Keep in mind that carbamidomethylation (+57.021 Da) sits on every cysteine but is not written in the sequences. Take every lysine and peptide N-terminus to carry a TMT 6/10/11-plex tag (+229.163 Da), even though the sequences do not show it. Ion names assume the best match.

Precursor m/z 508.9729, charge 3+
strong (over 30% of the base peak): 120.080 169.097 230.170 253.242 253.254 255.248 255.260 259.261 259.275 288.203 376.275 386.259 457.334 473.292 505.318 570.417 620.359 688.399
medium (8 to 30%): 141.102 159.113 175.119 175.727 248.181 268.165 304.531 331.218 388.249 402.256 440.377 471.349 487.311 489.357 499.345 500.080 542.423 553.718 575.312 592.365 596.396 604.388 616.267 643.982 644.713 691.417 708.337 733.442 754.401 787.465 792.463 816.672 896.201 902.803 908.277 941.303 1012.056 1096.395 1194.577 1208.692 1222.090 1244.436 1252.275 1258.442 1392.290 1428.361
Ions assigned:
* 376.28 = y1
* 505.32 = y2
* 604.39 = y3
* 691.42 = y4
* 792.46 = y5
* 331.22 = b1
* 402.26 = b2
* 473.29 = b3
* 620.36 = b4
* 733.44 = b5
* 487.31 = y2-H2O
* 592.37 = a4
* 120.08 = imm. F
* 230.17 = cleaved tag
Top candidate: TAAFITSVEK
Probability: 99%
Could also be: none
Modified residues: only the fixed ones
Elemental formula: C64[13C]8H119N13[15N]2O20
Calculated mass: 1523.8965 Da
Precursor error: +0.2 ppm
Intensity explained: 33%
Protein: glutamate dehydrogenase [NAD(P)(+)] (MGAL_10B037537, A0A8B6DR79)
Protein positions: 520-529
Protein's organism: Mytilus galloprovincialis

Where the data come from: Derived from Mytilus galloprovincialis. Sample details: material: oocytes; multiplexed conditions: seawater control, DMSO 1.5 M, ethylene glycol 1.5 M, each cryoprotectant with flash freezing or monitored slow freezing; fraction: 6. enzyme=trypsin. Data acquired on LTQ Orbitrap Elite.